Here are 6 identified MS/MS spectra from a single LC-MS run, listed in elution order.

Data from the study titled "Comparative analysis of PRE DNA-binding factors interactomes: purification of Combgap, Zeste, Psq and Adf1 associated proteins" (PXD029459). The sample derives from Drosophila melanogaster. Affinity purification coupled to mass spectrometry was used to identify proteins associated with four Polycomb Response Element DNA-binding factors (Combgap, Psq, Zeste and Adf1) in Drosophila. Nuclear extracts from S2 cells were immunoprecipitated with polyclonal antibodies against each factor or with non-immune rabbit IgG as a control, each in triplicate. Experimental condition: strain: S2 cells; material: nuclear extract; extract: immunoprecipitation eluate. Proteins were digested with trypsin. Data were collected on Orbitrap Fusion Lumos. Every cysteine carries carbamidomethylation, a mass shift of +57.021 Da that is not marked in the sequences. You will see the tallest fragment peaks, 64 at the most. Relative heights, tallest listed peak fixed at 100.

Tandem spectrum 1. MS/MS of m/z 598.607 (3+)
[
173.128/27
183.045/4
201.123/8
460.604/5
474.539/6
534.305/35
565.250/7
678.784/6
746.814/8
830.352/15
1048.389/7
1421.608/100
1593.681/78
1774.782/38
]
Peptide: TVTAPDQNHPDGQEER (90%)
Formula: C72H112N24O30
Explained intensity: 69%
Neutral mass: 1792.799 Da
Residues the ladder does not order: T1-V2, P5-H9, P10-R16
Interpreted peaks: {"a2": 173.128, "b2": 201.123, "y13^2+": 746.814, "y7": 830.352, "y12": 1421.608, "y14": 1593.681}

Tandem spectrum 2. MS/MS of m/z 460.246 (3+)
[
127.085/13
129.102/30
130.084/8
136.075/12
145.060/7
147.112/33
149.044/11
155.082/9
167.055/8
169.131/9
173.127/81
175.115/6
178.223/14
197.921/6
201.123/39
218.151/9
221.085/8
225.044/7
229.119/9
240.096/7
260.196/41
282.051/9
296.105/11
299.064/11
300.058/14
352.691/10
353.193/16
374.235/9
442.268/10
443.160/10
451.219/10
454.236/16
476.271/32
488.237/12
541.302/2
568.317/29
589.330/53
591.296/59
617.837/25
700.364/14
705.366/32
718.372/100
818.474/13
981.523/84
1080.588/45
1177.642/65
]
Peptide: GSGPVYIHGHNIK (99%)
Formula: C62H95N19O17
Explained intensity: 50%
Neutral mass: 1377.716 Da
Residues the ladder does not order: G1-S2, Y6-I7, G9-H10
Interpreted peaks: {"int GP-28": 127.085, "y1-18": 129.102, "y1-17": 130.084, "immonium Y": 136.075, "b2": 145.060, "y1": 147.112, "int GP": 155.082, "y2": 260.196, "y6^2+": 353.193, "y3": 374.235, "parent-18^3+": 454.236, "y5": 568.317, "y10^2+": 589.330, "y11^2+": 617.837, "y6": 705.366, "y8": 981.523, "y9": 1080.588, "y10": 1177.642}

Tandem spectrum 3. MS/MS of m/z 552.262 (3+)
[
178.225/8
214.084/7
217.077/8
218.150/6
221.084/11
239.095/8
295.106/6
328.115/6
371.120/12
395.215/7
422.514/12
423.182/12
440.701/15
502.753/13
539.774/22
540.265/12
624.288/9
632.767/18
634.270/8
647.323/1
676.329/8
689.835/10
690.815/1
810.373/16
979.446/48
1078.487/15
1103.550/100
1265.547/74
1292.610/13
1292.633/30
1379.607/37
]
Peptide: FEHLSHEVVVDQES (90%)
Formula: C72H107N19O26
Explained intensity: 14%
Neutral mass: 1653.764 Da
Residues the ladder does not order: F1-E2, H3-E7, V10-D11, Q12-S14
Interpreted peaks: {"b7^2+": 440.701, "b9^2+": 539.774, "y12^2+": 689.835, "b11": 1292.633}

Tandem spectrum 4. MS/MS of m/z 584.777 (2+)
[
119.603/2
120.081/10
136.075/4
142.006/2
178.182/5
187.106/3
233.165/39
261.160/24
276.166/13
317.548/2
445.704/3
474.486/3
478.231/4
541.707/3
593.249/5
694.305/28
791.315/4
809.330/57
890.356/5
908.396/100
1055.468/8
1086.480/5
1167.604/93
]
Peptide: LFVDTDSDTR (99%)
Formula: C49H77N13O20
Explained intensity: 70%
Neutral mass: 1167.539 Da
Residues the ladder does not order: S7-D8, T9-R10
Interpreted peaks: {"immonium F": 120.081, "a2": 233.165, "b2": 261.160, "y2": 276.166, "y8-18^2+": 445.704, "y4": 478.231, "y5": 593.249, "y6": 694.305, "y7-18": 791.315, "y7": 809.330, "y8": 908.396, "y9": 1055.468}

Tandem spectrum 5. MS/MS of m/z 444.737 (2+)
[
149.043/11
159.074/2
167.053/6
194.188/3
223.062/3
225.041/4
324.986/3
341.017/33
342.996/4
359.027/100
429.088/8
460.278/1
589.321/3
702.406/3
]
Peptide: DALEELAK (90%)
Formula: C38H65N9O15
Explained intensity: 5%
Neutral mass: 887.459 Da
Residues the ladder does not order: D1-A2, E5-K8
Interpreted peaks: {"a2": 159.074, "y4": 460.278, "y5": 589.321, "y6": 702.406}

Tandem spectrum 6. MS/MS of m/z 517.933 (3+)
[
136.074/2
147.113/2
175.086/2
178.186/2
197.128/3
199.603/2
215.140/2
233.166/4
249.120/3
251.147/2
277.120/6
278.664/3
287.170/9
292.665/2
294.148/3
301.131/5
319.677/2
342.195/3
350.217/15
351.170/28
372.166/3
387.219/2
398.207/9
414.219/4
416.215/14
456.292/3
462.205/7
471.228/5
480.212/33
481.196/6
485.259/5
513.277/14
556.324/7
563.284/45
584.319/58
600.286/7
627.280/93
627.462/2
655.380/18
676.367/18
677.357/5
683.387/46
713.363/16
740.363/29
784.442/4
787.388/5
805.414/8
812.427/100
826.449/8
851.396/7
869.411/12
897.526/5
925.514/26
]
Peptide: VLHYAVELFEGM[Oxidation]K (99%)
Formula: C72H110N16O20S
Explained intensity: 81%
Neutral mass: 1550.777 Da
Residues the ladder does not order: V1-H3
Interpreted peaks: {"immonium Y": 136.074, "y1": 147.113, "int LH": 251.147, "y2-17": 277.120, "y3-64": 287.170, "b5^2+": 292.665, "y2": 294.148, "int HY": 301.131, "b6^2+": 342.195, "b3": 350.217, "y3": 351.170, "int HYA": 372.166, "y4-64": 416.215, "y4-18": 462.205, "y4": 480.212, "b4": 513.277, "a5": 556.324, "y5-64": 563.284, "b5": 584.319, "y5": 627.280, "y6-64": 676.367, "b6": 683.387, "y6": 740.363, "b7": 812.427, "y7-18": 851.396, "y7": 869.411, "b8": 925.514}